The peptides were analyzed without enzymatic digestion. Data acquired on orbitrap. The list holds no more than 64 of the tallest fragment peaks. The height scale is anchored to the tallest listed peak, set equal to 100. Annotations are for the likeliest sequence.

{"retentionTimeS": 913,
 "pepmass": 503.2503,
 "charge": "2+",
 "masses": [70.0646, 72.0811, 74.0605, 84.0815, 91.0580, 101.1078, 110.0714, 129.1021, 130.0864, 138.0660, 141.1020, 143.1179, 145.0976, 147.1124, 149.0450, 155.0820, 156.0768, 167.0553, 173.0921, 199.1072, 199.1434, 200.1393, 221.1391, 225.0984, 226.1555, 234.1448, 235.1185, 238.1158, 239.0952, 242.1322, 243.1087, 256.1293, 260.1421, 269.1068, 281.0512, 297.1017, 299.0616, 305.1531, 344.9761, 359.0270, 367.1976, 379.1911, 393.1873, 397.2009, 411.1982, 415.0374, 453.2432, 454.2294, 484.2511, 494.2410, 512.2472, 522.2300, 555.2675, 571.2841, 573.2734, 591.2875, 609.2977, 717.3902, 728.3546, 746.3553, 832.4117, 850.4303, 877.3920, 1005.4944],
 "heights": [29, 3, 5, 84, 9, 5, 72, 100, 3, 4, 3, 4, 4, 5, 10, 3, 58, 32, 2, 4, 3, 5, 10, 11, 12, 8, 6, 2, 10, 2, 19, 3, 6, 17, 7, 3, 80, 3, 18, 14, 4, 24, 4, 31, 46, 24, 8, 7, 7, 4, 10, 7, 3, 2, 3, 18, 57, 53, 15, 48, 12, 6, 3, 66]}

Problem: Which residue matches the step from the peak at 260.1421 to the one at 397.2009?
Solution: The difference is 137.0588, which corresponds to histidine (H), residue mass 137.0589.

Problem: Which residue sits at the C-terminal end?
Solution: Histidine (H).

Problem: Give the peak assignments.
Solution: y1+ at 156.0768; y2+ at 243.1087; y4+ at 411.1982; y5+ at 512.2472; y6+ at 609.2977; y6++ at 305.1531; y7+ at 746.3553; y8+ at 877.3920; b2+ at 260.1421; b3+ at 397.2009; b8+ at 850.4303; y1-H2O+ at 138.0660; y2-H2O+ at 225.0984; y4-H2O+ at 393.1873; y6-H2O+ at 591.2875; b2-H2O+ at 242.1322; b3-H2O+ at 379.1911; b8-H2O+ at 832.4117; a1+ at 101.1078; precursor-H2O++ at 494.2410; precursor+ at 1005.4944; int(PT) at 199.1072; int(HP) at 235.1185; int(PAS) at 256.1293; int(MH) at 269.1068; int(PTPA) at 367.1976; int(PTPAS) at 454.2294; imm(P) at 70.0646; imm(T) at 74.0605; imm(K-NH3) at 84.0815; imm(H) at 110.0714

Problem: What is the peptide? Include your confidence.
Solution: KMHPTPASH, 0.99

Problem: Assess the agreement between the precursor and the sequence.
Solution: Compared with the calculated m/z (503.2504), the error amounts to -0.1 ppm.

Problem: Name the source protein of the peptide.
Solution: Synergin gamma (SYNRG, Q9UMZ2), residues 184 to 192.

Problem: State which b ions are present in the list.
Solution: b2, b3 and b8.

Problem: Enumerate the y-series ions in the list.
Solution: y1, y2, y4, y5, y6, y7 and y8.